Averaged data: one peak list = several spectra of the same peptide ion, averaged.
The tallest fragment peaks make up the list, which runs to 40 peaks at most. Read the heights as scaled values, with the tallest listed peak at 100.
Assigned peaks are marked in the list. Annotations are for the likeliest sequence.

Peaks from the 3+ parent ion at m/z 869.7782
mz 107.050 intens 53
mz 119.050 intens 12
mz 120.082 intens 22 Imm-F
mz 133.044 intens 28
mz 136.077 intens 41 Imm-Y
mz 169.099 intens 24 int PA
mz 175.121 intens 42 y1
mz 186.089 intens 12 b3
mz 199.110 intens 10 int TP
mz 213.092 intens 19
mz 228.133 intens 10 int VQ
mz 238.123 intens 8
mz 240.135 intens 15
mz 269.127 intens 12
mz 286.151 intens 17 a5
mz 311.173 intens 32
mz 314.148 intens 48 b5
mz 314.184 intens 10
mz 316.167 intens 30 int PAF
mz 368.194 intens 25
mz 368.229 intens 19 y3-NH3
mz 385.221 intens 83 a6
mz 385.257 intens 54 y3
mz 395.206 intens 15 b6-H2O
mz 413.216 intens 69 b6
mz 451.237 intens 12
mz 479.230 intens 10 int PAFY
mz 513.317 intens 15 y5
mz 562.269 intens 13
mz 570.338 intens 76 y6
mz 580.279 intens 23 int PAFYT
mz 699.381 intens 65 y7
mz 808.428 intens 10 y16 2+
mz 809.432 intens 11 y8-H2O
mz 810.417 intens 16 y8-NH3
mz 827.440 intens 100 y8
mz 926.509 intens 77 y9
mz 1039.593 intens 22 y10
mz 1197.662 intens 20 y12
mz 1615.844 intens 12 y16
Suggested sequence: AGGAGVPAFYTPTGYGTLVQEGGAPIR (prob. 99%)
Modified residues: none
Monoisotopic mass: 2606.3129 Da
Share of listed intensity explained: 80%
Bond coverage: 13 of 26
Protein match: Succinyl-CoA:3-ketoacid coenzyme A transferase 2, mitochondrial (OXCT2, Q9BYC2)
Organism: Homo sapiens
Order taken from the database: A1-G3, A4-G5, P7-T11, P12-Y15, G16-T17, G23-A24, P25-I26

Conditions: The sample was obtained from Homo sapiens. Precursors were fragmented using HCD.